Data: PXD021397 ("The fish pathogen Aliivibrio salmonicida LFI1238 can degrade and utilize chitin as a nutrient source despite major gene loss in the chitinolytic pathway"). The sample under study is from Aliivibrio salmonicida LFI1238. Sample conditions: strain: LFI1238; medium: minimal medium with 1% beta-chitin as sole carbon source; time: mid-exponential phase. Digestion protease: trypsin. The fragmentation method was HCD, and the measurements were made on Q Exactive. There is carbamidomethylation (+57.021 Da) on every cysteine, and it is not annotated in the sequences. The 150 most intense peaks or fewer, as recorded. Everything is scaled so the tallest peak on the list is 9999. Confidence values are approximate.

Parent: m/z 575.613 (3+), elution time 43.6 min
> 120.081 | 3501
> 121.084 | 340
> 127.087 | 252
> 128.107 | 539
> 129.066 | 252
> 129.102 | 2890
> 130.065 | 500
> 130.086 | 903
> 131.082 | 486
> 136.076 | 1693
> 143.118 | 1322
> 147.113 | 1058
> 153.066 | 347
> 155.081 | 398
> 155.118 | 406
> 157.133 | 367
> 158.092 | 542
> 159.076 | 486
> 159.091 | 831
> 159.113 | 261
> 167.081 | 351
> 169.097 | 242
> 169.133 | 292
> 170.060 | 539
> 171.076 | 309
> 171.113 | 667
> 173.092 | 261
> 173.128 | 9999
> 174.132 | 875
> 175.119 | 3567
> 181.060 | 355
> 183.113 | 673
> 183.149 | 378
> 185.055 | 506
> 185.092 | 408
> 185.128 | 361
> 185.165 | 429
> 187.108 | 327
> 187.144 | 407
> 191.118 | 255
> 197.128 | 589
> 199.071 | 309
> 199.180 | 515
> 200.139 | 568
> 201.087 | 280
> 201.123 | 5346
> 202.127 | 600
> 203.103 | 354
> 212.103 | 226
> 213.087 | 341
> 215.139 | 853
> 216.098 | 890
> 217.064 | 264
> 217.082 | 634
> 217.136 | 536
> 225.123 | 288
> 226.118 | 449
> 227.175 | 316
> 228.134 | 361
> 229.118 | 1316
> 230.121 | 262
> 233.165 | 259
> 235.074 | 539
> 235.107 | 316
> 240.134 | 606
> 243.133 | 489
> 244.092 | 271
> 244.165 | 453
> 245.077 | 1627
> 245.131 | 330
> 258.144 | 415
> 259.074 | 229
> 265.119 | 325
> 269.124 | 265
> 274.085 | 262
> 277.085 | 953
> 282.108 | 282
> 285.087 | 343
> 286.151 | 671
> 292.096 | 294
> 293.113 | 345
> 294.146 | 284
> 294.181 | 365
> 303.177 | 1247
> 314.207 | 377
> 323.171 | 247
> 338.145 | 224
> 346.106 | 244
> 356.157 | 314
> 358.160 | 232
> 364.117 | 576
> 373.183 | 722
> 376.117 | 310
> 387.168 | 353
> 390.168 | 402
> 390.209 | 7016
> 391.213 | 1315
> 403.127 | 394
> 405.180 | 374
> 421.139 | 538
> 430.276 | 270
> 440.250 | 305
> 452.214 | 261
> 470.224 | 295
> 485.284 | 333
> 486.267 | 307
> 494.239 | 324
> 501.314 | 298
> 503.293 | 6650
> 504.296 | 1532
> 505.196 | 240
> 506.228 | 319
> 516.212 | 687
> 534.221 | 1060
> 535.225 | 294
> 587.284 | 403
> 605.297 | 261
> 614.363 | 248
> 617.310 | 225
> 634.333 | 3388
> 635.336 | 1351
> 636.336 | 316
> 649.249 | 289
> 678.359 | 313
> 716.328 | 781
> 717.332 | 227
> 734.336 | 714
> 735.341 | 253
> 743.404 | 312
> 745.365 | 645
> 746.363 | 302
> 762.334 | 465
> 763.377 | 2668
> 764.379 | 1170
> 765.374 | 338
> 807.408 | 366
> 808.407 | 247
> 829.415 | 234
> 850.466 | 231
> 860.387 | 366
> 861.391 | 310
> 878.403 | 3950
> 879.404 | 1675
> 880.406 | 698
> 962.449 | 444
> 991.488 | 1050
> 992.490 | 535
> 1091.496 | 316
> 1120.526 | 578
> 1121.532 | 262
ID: TVLGSM(ox)ELDEMLSQR
P(correct): 0.99
PTMs: oxidation on M6 | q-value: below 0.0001 | Protein's organism: Aliivibrio salmonicida | Stretches of unproven order: T1-V2, G4-M6
Fragment assignments: y1 at 175.12, y2 at 303.18, y3 at 390.21, y4 at 503.29, y5 at 634.33, y6 at 763.38, y7 at 878.40, y8 at 991.49, y9 at 1120.53, b2 at 201.12, b3 at 314.21, b6 at 605.30, b7 at 734.34, b9 at 962.45, b10 at 1091.50, y1-NH3 at 158.09, y2-NH3 at 286.15, y3-NH3 at 373.18, y4-H2O at 485.28, y4-NH3 at 486.27, y5-NH3 at 617.31, y6-H2O at 745.37, y7-H2O at 860.39, b2-H2O at 183.11, b5-H2O at 440.25, b6-H2O at 587.28, b7-H2O at 716.33, b8-H2O at 829.42, a2 at 173.13, LG-CO internal at 143.12, LG internal at 171.11, EL-CO internal at 215.14, SQ internal at 216.10, SM(ox)-H2O internal at 217.06, DE-CO internal at 217.08, ML-CO internal at 217.14, EL-H2O internal at 225.12, LD internal at 229.12, SM(ox) internal at 235.07, LGS-H2O internal at 240.13, EL internal at 243.13, DE internal at 245.08, ML internal at 245.13, LGS internal at 258.14, M(ox)E-H2O internal at 259.07, GSM(ox)-H2O internal at 274.09, M(ox)E internal at 277.09, GSM(ox) internal at 292.10, SM(ox)E-H2O internal at 346.11, ELD internal at 358.16, SM(ox)E internal at 364.12, DEM internal at 376.12, M(ox)EL internal at 390.17, LGSM(ox) internal at 405.18, GSM(ox)E internal at 421.14, M(ox)ELD internal at 505.20, a2 iso1 at 174.13, b2 iso1 at 202.13, LD internal iso1 at 230.12, y3 iso1 at 391.21, y4 iso1 at 504.30, y5 iso1 at 635.34, y5 iso2 at 636.34, b7-H2O iso1 at 717.33, b7 iso1 at 735.34, y6-H2O iso1 at 746.36, y6 iso1 at 764.38, y7-H2O iso1 at 861.39, y7 iso1 at 879.40, y7 iso2 at 880.41, y8 iso1 at 992.49, y9 iso1 at 1121.53